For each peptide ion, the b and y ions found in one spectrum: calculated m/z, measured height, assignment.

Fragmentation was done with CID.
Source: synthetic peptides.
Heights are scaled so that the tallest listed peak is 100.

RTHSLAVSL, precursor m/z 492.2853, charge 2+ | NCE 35
219.134 (42) y2
258.156 (4) b2
298.169 (9) b5++
318.202 (7) y3
333.688 (59) b6++
383.222 (59) b7++
389.239 (4) y4
395.215 (7) b3
426.738 (100) b8++
482.247 (3) b4
502.324 (1) y5
589.356 (2) y6
595.331 (18) b5
666.368 (39) b6
726.414 (2) y7
765.437 (73) b7
852.469 (3) b8

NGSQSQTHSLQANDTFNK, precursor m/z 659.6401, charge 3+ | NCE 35
259.104 (6) b3
261.156 (6) y2
369.674 (9) y6++
387.162 (4) b4
405.193 (4) y7++
408.224 (6) y3
464.199 (3) b9++
469.222 (13) y8++
474.194 (3) b5
509.272 (15) y4
520.741 (10) b10++
569.280 (4) y10++
584.771 (27) b11++
602.253 (21) b6
620.289 (13) b12++
624.299 (16) y5
637.810 (16) y11++
677.311 (6) b13++
688.334 (25) y12++
734.824 (10) b14++
738.342 (30) y6
752.363 (18) y13++
785.348 (7) b15++
795.879 (94) y14++
809.379 (43) y7
840.359 (3) b8
858.882 (10) b16++
859.908 (100) y15++
903.424 (48) y16++
915.904 (10) b17++
931.935 (25) y17++
937.437 (88) y8
1040.476 (4) b10
1050.521 (3) y9
1137.553 (4) y10

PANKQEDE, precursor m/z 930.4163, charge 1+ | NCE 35
283.140 (2) b3
411.235 (26) b4
520.189 (2) y4
539.294 (32) b5
648.284 (16) y5
668.336 (25) b6
762.326 (15) y6
783.363 (100) b7

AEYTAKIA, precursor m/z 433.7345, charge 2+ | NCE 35
201.087 (45) b2
203.139 (11) y2
331.234 (6) y3
332.669 (3) b6++
333.695 (17) y6++
364.150 (12) b3
389.211 (18) b7++
398.216 (3) y7++
402.271 (14) y4
465.198 (7) b4
503.319 (30) y5
536.235 (10) b5
664.330 (16) b6
666.382 (100) y6
777.414 (25) b7

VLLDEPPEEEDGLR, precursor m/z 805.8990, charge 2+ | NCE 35
326.244 (3) b3
345.224 (3) y3
441.271 (4) b4
460.251 (1) y4
472.720 (1) y8++
521.246 (18) y9++
570.313 (18) b5
585.767 (1) y10++
589.294 (3) y5
667.366 (2) b6
699.823 (18) y12++
718.337 (3) y6
756.365 (2) y13++
893.461 (1) b8
944.432 (9) y8
1022.504 (1) b9
1041.485 (100) y9
1170.527 (9) y10
1266.574 (1) b11
1285.554 (11) y11
1398.638 (4) y12

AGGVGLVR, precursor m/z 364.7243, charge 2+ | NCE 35
129.066 (8) b2
175.119 (5) y1
186.087 (6) b3
272.184 (1) y5++
274.187 (9) y2
285.156 (36) b4
300.695 (6) y6++
329.206 (6) y7++
342.177 (4) b5
387.271 (7) y3
444.293 (100) y4
455.261 (5) b6
543.361 (5) y5
554.330 (3) b7
600.383 (15) y6
657.404 (4) y7